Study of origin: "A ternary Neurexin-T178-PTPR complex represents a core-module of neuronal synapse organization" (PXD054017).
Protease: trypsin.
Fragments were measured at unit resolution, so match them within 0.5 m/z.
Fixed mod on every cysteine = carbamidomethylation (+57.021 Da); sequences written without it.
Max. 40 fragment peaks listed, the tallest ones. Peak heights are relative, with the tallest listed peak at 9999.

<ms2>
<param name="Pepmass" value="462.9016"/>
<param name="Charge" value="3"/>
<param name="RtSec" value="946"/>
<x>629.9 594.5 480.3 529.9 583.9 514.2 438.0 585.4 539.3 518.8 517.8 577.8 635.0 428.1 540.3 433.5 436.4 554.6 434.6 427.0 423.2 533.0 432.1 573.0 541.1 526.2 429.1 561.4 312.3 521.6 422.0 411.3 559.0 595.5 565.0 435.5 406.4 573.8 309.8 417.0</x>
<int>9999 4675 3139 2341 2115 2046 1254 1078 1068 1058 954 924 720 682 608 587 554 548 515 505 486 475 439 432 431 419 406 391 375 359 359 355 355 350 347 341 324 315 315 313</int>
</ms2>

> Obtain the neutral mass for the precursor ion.
1385.683 Da, i.e. (m/z − 1.00728) × 3.

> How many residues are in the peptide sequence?
Length: 13 residues.

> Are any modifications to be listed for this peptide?
No reportable modification.

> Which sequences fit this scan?
KAEVPCGAEGGRR
ID confidence: confident, 99%
Alternatives: none close

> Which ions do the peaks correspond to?
629.9 -> y12++, 594.5 -> y11++, 480.3 -> y9++, 529.9 -> y10++, 585.4 -> y11-H2O++

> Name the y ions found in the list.
y9, y10, y11 and y12.

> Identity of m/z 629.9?
The ion observed at m/z 629.9 is y12++. It represents the last 12 residues (AEVPCGAEGGRR), charge 2+.

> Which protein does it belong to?
Coiled-coil domain-containing protein 177 (Ccdc177, Q3UHB8, Mus musculus), residues 51 to 63.